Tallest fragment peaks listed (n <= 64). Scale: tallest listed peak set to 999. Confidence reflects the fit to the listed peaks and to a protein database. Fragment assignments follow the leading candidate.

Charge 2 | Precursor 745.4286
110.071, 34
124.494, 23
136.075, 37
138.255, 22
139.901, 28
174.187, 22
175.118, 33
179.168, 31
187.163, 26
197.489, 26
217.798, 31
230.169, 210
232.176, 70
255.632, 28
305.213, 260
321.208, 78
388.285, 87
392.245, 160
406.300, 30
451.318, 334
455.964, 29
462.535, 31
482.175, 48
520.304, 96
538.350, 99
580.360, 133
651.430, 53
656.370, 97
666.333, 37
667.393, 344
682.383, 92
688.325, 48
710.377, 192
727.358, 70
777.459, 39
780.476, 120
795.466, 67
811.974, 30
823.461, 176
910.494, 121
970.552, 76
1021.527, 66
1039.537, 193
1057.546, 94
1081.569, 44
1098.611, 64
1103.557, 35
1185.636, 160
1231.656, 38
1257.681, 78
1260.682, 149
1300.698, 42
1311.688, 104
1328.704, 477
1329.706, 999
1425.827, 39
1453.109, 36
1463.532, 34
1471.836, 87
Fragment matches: {"y1 +K[TMTpro]": 451.318, "y2 +E": 580.360, "y3 +S": 667.393, "y4 +L": 780.476, "y5 +W[Trp->Kynurenin]": 970.552, "y6 +Q": 1098.611, "b1 +[TMTpro]-S": 392.245, "b2 +Q": 520.304, "b3 +W[Trp->Kynurenin]": 710.377, "b4 +L": 823.461, "b5 +S": 910.494, "b6 +E": 1039.537, "b6-18": 1021.527, "a3": 682.383, "a4": 795.466, "intact tag": 305.213}
Rank 1: [TMTpro]-SQW[Trp->Kynurenin]LSEK[TMTpro]
Match confidence: strong
Runners-up: none found
Chemical formula: C54[13C]14H110N12[15N]4O20
Cleavages seen: 6 of 6
Observed mass: 1488.843 Da

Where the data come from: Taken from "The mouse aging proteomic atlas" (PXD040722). This one is from Mus musculus. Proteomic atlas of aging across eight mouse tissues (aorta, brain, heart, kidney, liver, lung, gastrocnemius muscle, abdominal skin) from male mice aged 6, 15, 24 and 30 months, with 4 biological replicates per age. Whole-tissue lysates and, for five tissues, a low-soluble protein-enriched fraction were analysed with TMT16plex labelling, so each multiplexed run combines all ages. The sample: strain: C57BL/6J; genotype: wild type; mixed in run: ages 6, 15, 24 and 30 months. The proteins were cleaved with trypsin. Acquisition instrument: Orbitrap Fusion Lumos.